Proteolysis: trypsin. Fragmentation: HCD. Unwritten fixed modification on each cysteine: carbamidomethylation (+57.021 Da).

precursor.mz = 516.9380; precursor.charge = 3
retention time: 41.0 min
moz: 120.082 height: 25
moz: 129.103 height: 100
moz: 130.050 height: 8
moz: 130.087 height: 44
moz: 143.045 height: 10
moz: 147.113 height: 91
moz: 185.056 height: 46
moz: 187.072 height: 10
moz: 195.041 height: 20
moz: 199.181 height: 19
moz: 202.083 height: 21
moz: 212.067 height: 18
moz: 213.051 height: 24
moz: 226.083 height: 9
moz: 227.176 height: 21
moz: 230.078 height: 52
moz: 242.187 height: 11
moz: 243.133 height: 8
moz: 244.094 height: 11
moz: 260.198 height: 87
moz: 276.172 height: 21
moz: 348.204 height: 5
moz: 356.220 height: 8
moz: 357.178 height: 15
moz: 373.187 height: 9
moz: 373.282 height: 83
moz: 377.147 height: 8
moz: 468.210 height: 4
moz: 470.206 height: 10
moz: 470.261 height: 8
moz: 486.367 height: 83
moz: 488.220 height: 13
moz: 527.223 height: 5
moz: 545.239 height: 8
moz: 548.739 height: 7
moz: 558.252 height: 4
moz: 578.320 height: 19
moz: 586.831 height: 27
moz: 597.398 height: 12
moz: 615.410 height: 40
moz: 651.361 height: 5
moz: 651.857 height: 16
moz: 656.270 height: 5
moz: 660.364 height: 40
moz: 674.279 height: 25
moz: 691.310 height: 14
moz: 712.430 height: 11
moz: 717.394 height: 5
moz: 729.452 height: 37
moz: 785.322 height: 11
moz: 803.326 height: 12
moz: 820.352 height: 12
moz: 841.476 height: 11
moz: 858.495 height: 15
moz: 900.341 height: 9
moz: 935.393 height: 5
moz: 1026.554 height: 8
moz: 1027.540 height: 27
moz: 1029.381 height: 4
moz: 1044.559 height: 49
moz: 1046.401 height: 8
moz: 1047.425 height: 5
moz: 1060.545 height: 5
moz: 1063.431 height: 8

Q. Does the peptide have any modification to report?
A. No, none to report.

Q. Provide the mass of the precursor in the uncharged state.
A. 1547.792 Da; that is (m/z − 1.00728) times 3.

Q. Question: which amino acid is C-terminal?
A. Lysine (K)

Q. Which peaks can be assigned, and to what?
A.
* 147.113 = y1 +K
* 260.198 = y2 +L
* 373.282 = y3 +L
* 486.367 = y4 +L
* 615.410 = y5 +E
* 729.452 = y6 +N
* 858.495 = y7 +E
* 1044.559 = y9 +GE
* 586.831 = y10^2 +K
* 660.364 = y11^2 +F
* 717.394 = y12^2 +N
* 230.078 = b2 +DN
* 377.147 = b3 +F
* 691.310 = b6 +KGE
* 820.352 = b7 +E
* 1063.431 = b9 +NE
* 129.103 = y1-18
* 130.087 = y1-17
* 242.187 = y2-18
* 597.398 = y5-18
* 712.430 = y6-17
* 841.476 = y7-17
* 1026.554 = y9-18
* 1027.540 = y9-17
* 578.320 = y10-17^2
* 651.361 = y11-18^2
* 651.857 = y11-17^2
* 212.067 = b2-18
* 213.051 = b2-17
* 488.220 = b4-17
* 545.239 = b5-17
* 674.279 = b6-17
* 803.326 = b7-17
* 1046.401 = b9-17
* 202.083 = a2
* 187.072 = internal-GE
* 199.181 = internal-LL-28
* 226.083 = internal-EN-18
* 227.176 = internal-LL
* 243.133 = internal-EL
* 244.094 = internal-EN
* 276.172 = internal-FK
* 356.220 = internal-ELL
* 357.178 = internal-NEL
* 470.261 = internal-NELL
* 120.082 = immonium F

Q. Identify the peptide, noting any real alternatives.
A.
1. DNFKGEENELLLK 99%

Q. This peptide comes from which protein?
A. Tryptophan 2,3-dioxygenase (TDO2, P48775), residues 182 to 194.

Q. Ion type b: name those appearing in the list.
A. b2, b3, b6, b7 and b9.

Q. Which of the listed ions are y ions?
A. y1, y2, y3, y4, y5, y6, y7, y9, y10, y11 and y12.

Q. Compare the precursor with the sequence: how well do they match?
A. Against the calculated m/z of 516.9350, the error is +5.8 ppm.